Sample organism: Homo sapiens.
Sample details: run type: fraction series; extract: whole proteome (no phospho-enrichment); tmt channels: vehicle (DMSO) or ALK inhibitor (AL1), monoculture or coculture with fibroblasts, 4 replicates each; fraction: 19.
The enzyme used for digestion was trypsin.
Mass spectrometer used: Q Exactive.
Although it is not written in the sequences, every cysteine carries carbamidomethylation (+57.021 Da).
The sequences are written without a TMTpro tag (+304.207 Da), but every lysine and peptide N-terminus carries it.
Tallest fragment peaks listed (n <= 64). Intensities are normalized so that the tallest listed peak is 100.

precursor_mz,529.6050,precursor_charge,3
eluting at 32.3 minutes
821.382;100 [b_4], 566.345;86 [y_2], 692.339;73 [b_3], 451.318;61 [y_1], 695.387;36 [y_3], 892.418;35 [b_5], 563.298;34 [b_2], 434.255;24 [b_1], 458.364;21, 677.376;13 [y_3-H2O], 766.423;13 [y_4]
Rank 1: EEEEAEDK, very strong
Calculated monoisotopic mass: 1585.7968 Da; Precursor error: -2.3 ppm; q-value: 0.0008; From protein: Calreticulin (CALR, P27797); Residues: 378-385; Species: Homo sapiens; Order not fixed by the main ion series: none